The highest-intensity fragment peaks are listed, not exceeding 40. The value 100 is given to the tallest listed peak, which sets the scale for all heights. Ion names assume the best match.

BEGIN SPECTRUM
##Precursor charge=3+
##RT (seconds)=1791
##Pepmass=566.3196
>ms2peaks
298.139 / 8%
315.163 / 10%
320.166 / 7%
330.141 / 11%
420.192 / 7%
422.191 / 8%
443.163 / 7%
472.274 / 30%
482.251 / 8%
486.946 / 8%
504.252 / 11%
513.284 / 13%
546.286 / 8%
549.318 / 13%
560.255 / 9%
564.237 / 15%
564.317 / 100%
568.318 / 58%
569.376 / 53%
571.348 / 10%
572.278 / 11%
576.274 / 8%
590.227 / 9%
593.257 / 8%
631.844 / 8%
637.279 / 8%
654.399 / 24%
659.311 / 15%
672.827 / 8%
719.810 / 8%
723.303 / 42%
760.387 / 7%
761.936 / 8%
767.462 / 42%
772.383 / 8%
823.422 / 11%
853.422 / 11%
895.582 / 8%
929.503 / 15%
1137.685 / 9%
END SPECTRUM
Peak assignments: 472.274 -> y_4 | 571.348 -> y_5 | 767.462 -> y_7 | 1137.685 -> y_10 | 654.399 -> y_12++ | 761.936 -> y_14++
Candidates, best first:
#1 SSSQAVLEKPVVPVEK [90%]
Molecular formula: C75H129N19O25
Monoisotopic mass: 1695.9407 Da
Mass error: -2.2 ppm
Explained intensity: 19%
Backbone bonds with an ion: 6 of 15
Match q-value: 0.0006
Neutral mass: 1695.937 Da
Stretches of unproven order: S3-Q4, A5-V6, L7-K9, P10-V11, P13-K16

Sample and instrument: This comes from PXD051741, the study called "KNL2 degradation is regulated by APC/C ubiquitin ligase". Derived from Arabidopsis thaliana. Experimental condition: extract: IgG bead affinity purification, in-gel tryptic digest. Proteins were proteolysed with trypsin. Spectra were acquired on maXis.